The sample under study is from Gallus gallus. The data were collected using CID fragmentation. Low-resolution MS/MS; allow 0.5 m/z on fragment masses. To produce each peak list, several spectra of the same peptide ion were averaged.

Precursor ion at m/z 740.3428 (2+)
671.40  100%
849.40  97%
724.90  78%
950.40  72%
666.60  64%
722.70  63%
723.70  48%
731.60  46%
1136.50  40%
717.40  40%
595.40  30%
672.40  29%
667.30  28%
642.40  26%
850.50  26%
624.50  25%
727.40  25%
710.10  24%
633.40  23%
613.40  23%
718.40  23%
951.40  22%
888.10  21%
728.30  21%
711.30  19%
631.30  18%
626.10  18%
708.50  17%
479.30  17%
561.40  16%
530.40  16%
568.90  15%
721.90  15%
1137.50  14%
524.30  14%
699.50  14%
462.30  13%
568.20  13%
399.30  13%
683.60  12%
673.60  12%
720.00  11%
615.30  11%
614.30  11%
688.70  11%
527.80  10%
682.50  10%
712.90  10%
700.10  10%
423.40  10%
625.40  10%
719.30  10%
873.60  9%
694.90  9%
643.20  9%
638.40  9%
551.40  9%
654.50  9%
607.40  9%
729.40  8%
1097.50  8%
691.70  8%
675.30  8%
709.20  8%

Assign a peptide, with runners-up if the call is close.
LTEWTNPNTM(ox)EK
Est. probability: 0.99

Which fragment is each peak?
m/z 524.30: y4
m/z 530.40: b4
m/z 568.90: y9 2+
m/z 613.40: b5-H2O
m/z 614.30: b5-H2O M+1
m/z 631.30: b5
m/z 633.40: y10 2+
m/z 638.40: y5
m/z 727.40: b6-H2O
m/z 731.60: precursor-H2O 2+
m/z 849.40: y7
m/z 850.50: y7 M+1
m/z 950.40: y8
m/z 951.40: y8 M+1
m/z 1136.50: y9
m/z 1137.50: y9 M+1

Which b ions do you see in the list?
b4 and b5.

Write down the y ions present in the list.
y4, y5, y7, y8, y9 and y10.

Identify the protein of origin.
Ovalbumin-related protein X (SERPINB14C, P01013), residues 109 to 120.

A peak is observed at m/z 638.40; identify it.
mz=638.40; ion=y5; description=the last 5 residues (NTMEK), charge 1+